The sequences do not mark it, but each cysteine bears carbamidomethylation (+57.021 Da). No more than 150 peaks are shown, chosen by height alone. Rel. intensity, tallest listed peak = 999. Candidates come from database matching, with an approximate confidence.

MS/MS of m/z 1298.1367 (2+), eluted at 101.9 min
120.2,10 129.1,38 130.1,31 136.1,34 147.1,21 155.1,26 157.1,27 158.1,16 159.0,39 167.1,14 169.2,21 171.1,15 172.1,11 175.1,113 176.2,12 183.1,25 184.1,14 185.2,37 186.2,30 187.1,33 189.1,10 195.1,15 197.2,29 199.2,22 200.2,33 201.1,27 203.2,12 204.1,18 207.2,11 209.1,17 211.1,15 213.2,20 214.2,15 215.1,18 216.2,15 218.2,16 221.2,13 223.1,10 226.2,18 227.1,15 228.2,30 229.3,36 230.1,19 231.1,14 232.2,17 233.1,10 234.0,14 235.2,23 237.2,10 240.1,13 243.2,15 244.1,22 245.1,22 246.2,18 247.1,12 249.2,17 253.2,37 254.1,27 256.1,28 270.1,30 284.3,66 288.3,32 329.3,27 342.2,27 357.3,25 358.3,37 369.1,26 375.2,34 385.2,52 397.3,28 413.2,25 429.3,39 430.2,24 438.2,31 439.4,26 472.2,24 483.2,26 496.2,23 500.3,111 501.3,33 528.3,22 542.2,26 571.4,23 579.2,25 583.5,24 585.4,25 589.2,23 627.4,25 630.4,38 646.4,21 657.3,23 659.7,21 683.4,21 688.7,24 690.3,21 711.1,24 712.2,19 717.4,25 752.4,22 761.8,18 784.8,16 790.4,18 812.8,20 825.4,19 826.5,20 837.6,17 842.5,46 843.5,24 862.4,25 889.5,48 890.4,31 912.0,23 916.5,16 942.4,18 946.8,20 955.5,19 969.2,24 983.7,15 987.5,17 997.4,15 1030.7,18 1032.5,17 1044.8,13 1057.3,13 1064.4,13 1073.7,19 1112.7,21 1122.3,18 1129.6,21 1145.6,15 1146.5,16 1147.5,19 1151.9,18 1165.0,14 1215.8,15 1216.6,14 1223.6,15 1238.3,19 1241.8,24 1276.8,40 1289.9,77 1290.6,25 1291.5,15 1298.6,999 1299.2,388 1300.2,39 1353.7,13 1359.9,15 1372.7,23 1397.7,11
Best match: IRDDFIEGYNLNMATPWIAAER
Probability: 0.99
Formula: C116H175N31O35S | Monoisotopic mass: 2594.2588 Da | Explained intensity: 16% | Bond coverage: 9 of 21 | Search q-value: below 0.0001 | Taxon: Mycolicibacterium smegmatis | Residues the ladder does not order: I1-D3, F5-E7, G8-N10, M13-T15, P16-A19, A20-E21
Interpreted peaks: imm. F = 120.2, imm. Y = 136.1, y1-H2O = 157.1, imm. W = 159.0, y1 = 175.1, b2-NH3 = 253.2, a3 = 357.3, y3 = 375.2, b3 = 385.2, a4 = 472.2, b4-NH3 = 483.2, b4 = 500.3, b4 iso1 = 501.3, y11^2+ = 630.4, y7 = 842.5, y7 iso1 = 843.5, b7 = 889.5, b7 iso1 = 890.4, y10 = 1145.6, b10 = 1223.6, y12 = 1372.7

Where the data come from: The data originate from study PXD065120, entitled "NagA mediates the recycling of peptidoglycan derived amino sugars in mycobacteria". The analysed material came from Mycolicibacterium smegmatis. Experimental condition: material: whole cells; medium: Middlebrook 7H9; time: mid-exponential phase (OD600 0.8); genotype: nagA deletion mutant. The proteins were cleaved with trypsin. Instrument of acquisition: Orbitrap Fusion. MS2 resolution: low (0.5 m/z tolerance).